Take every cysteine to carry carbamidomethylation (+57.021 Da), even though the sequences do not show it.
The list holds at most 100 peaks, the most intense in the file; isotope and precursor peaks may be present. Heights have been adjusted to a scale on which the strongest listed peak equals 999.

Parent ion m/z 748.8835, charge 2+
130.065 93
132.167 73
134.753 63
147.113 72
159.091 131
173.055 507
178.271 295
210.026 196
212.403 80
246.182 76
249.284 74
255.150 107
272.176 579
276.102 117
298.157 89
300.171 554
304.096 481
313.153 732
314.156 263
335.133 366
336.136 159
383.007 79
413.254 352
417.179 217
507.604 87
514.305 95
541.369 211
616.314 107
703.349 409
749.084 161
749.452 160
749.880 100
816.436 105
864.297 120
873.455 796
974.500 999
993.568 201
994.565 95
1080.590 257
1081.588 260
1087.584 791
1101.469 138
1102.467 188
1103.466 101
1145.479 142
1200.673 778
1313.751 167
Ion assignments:
147.113: y1 +K
246.182: y2 +V
541.369: y5 +PVV
993.568: y9
1080.590: y10 +S
173.055: b1 +(carb)-E
304.096: b2 +M
417.179: b3 +L
276.102: a2
994.565: y9 isotope
1081.588: y10 isotope
Candidate sequences:
1. (carb)-EMLSSTTYPVVVK	0.90
PTMs: carbamylation on the N-terminus
Calculated monoisotopic mass: 1495.7592 Da
Share of listed intensity explained: 20%
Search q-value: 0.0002
Stretches of unproven order: S5-Y8, P9-V11

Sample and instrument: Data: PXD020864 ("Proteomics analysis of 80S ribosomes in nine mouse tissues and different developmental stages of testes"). Origin (species): Mus musculus. Conditions of this sample: material: brain; time: adult; extract: 80S ribosome (monosome) proteins. Protease for the digest: trypsin. Spectra were recorded on Orbitrap Fusion Lumos using HCD fragmentation.